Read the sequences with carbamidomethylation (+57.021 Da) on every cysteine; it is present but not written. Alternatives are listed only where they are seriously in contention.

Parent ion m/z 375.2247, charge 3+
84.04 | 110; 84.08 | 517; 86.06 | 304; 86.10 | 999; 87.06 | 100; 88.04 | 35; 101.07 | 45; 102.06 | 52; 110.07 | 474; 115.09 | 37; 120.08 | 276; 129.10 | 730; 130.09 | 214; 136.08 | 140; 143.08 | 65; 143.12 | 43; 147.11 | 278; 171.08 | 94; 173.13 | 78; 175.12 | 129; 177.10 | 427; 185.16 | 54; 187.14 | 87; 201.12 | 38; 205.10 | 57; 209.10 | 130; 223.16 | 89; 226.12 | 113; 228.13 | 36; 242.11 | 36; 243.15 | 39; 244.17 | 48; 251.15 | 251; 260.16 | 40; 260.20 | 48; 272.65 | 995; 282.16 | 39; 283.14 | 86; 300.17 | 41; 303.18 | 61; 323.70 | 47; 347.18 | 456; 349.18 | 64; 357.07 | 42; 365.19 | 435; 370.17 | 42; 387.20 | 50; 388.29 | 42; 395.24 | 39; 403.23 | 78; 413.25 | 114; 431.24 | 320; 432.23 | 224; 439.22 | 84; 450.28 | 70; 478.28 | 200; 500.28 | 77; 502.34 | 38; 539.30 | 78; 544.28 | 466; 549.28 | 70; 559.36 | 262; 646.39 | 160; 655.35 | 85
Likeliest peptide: HLNLSGNKIK
Match confidence: firm
Mods: none | Formula: C49H86N16O14 | Monoisotopic mass: 1122.6509 Da | Precursor error: +1.2 ppm | Intensity explained: 51% | Observed mass: 1122.652 Da | Order not shown by the fragments: H1-L2
Peak annotations:
84.04 | 110 "unknown"; 84.08 | 517 "K-NH3 immonium"; 86.06 | 304 "unknown"; 86.10 | 999 "L/I immonium"; 87.06 | 100 "N immonium"; 88.04 | 35 "unknown"; 101.07 | 45 "unknown"; 102.06 | 52 "unknown"; 110.07 | 474 "H immonium"; 115.09 | 37 "unknown"; 120.08 | 276 "unknown"; 129.10 | 730 "y1-H2O"; 130.09 | 214 "y1-NH3"; 136.08 | 140 "unknown"; 143.08 | 65 "unknown"; 143.12 | 43 "unknown"; 147.11 | 278 "y1"; 171.08 | 94 "unknown"; 173.13 | 78 "unknown"; 175.12 | 129 "unknown"; 177.10 | 427 "unknown"; 185.16 | 54 "unknown"; 187.14 | 87 "unknown"; 201.12 | 38 "unknown"; 205.10 | 57 "unknown"; 209.10 | 130 "unknown"; 223.16 | 89 "a2"; 226.12 | 113 "unknown"; 228.13 | 36 "unknown"; 242.11 | 36 "unknown"; 243.15 | 39 "unknown"; 244.17 | 48 "unknown"; 251.15 | 251 "b2"; 260.16 | 40 "unknown"; 260.20 | 48 "y2"; 272.65 | 995 "unknown"; 282.16 | 39 "unknown"; 283.14 | 86 "unknown"; 300.17 | 41 "internal GNK"; 303.18 | 61 "unknown"; 323.70 | 47 "y6++"; 347.18 | 456 "b3-H2O"; 349.18 | 64 "unknown"; 357.07 | 42 "unknown"; 365.19 | 435 "b3"; 370.17 | 42 "unknown"; 387.20 | 50 "internal SGNK"; 388.29 | 42 "y3"; 395.24 | 39 "unknown"; 403.23 | 78 "unknown"; 413.25 | 114 "internal GNKI"; 431.24 | 320 "unknown"; 432.23 | 224 "unknown"; 439.22 | 84 "unknown"; 450.28 | 70 "a4"; 478.28 | 200 "b4"; 500.28 | 77 "unknown"; 502.34 | 38 "y4"; 539.30 | 78 "unknown"; 544.28 | 466 "unknown"; 549.28 | 70 "unknown"; 559.36 | 262 "y5"; 646.39 | 160 "y6"; 655.35 | 85 "unknown"

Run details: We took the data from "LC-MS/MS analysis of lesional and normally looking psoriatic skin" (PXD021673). Sample origin: Homo sapiens. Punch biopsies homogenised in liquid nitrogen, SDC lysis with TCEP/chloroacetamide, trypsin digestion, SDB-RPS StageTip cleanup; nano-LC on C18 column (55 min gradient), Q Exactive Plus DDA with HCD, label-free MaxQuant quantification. enzyme=trypsin. Fragmentation = HCD.